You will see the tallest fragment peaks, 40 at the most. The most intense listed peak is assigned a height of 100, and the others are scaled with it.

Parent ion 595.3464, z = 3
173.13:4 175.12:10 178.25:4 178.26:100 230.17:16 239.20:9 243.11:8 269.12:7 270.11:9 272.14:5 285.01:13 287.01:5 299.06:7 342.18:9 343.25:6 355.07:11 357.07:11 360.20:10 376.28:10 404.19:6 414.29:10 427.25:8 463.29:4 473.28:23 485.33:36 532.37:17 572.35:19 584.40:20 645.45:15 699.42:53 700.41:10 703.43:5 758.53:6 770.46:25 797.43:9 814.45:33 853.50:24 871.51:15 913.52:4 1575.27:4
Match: (tmt)-LAAVDATVNQVLANR (prob. 99%)
Modified residues: a TMT 6/10/11-plex tag on the N-terminus | Calculated monoisotopic mass: 1783.0155 Da | Precursor mass error: +1.1 ppm | Matched intensity: 58% | Cleavages seen: 13 of 14 | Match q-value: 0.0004 | Measured neutral mass: 1783.017 Da | Residues the ladder does not order: A13-N14
Annotated peaks:
y1	175.12
whole tag	230.17
int NQ	243.11
y2-NH3	272.14
int VNQ	342.18
b1	343.25
y3	360.20
b2	414.29
y4	473.28
b3	485.33
y5	572.35
b4	584.40
b5	699.42
y6	700.41
b6	770.46
y7-NH3	797.43
y7	814.45
b7-H2O	853.50
b7	871.51
y8	913.52

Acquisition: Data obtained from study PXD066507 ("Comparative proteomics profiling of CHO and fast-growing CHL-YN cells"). Sample from Cricetulus griseus. Conditions of this sample: tmt channels: CHO-K1-IgG cells, CHL-YN-IgG cells, lung tissue (triplicates); fraction: 23. Proteolytic enzyme: trypsin. Mass spectrometer Orbitrap Fusion Lumos, fragmentation HCD.